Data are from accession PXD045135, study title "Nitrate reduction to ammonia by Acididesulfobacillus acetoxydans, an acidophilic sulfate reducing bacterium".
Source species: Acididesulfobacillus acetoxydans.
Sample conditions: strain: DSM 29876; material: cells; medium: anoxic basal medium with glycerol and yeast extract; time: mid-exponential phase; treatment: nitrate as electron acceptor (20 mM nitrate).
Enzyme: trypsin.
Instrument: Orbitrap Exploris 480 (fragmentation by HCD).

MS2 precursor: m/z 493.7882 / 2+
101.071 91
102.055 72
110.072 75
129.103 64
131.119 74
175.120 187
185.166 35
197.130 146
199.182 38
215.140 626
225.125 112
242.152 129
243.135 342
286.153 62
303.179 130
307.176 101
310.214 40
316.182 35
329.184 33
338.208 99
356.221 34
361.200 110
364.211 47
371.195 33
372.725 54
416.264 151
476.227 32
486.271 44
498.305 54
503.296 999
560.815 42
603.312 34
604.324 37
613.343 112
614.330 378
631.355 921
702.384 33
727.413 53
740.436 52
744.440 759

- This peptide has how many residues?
  It has 8 residues.

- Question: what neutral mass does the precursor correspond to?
  985.562 Da. Working: subtract the proton mass 1.00728 from the m/z, then multiply by 2.

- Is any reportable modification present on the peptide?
  No modifications to list.

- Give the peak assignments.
  175.120: y1 +R
303.179: y2 +Q
416.264: y3 +L
503.296: y4 +S
631.355: y5 +Q
316.182: y5(2+)
744.440: y6 +L
372.725: y6(2+)
243.135: b2 +EL
356.221: b3 +L
286.153: y2-NH3
486.271: y4-NH3
613.343: y5-H2O
614.330: y5-NH3
307.176: y5-H2O(2+)
727.413: y6-NH3
364.211: y6-NH3(2+)
225.125: b2-H2O
338.208: b3-H2O
102.055: a1
215.140: a2
242.152: internal LQ
329.184: internal LQS
101.071: Imm-Q

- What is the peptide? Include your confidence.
  #1 ELLQSLQR (confidence 0.99)

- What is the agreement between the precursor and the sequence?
  The calculated m/z equals 493.7851; accordingly, the error equals +6.3 ppm.